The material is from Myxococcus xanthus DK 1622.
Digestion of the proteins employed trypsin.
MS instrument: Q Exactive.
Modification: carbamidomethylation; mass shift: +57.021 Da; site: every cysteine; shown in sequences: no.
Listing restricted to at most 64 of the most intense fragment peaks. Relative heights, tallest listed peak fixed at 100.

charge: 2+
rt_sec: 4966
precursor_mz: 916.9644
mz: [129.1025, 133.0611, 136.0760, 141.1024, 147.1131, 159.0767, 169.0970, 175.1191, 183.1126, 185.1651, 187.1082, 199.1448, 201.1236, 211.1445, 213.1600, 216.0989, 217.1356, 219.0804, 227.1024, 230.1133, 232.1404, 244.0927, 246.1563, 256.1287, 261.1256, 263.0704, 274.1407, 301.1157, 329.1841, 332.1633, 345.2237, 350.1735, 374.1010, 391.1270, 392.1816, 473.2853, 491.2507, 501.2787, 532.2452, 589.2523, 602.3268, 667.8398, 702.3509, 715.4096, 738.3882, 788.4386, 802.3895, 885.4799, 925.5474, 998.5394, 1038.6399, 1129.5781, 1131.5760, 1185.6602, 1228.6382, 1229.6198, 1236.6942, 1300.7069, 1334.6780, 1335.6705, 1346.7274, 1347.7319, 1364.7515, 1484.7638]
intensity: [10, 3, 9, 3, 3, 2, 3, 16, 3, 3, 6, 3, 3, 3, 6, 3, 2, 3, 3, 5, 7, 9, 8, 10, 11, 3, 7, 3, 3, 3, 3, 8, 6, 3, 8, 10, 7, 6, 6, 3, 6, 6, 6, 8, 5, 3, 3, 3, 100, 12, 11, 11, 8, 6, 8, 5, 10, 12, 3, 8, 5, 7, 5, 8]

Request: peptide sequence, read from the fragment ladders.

The uncharged mass of the precursor at m/z 916.9644 (2+) is 1831.914 Da.

y ions read from the C-terminal end; the starting point is water plus a proton (19.018):
y1 175.1191: +156.1013 = R
y2 246.1563: +71.0372 = A
y3 345.2237: +99.0674 = V
y4 473.2853: +128.0616 = Q
y5 602.3268: +129.0415 = E
y6 715.4096: +113.0828 = L/I
y8 925.5474: +210.1378 = a gap that fits L/I + P (order open)
y9 1038.6399: +113.0925 = L/I
y10 1185.6602: +147.0203 = M(+15.99)
y11 1300.7069: +115.0467 = D
Between the last y ion and the whole peptide (MH+): 532.21 = unidentified residues

The b series goes from the N-terminus, and its starting value is a proton (1.007):
b2 187.1082: +186.1009 = a gap that fits S + V (order open)
b3 274.1407: +87.0325 = S

The complement of y 1300.7069 lies 259.08 from b 274.1407: a gap that fits C(+57.02) + V, or M + Q (order open)

Partial sequence: [186.1009]S[259.08]DM[Oxidation]L[210.1378]LEQVAR. Read L as L or I.

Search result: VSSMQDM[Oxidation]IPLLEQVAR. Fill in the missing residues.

Gap 186.1009 -> VS (186.100)
Gap 259.08 -> MQ (259.099)
Gap 210.1378 -> PL (210.137)
Calculated mass 1831.917 Da; observed 1831.914 Da.

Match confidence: 0.99
Ions assigned:
| m/z | ion |
|---|---|
| 925.5474 | y(8)+ |
| 175.1191 | y(1)+ |
| 1300.7069 | y(11)+ |
| 1038.6399 | y(9)+ |
| 261.1256 | internal-M[Oxidation]I |
| 256.1287 | b(3)-H2O+ |
| 473.2853 | y(4)+ |
| 1236.6942 | y(11)-CH4SO+ |
| 244.0927 | internal-QD |
| 246.1563 | y(2)+ |
| 715.4096 | y(6)+ |
| 274.1407 | b(3)+ |
| 187.1082 | b(2)+ |
| 602.3268 | y(5)+ |
| 1185.6602 | y(10)+ |
| 1364.7515 | y(12)-CH4SO+ |
| 169.0970 | b(2)-H2O+ |
| 263.0704 | internal-DM[Oxidation] |
| 219.0804 | internal-SM |
| 216.0989 | internal-QD-CO |
| 211.1445 | internal-IP |
| 391.1270 | internal-QDM[Oxidation] |
| 345.2237 | y(3)+ |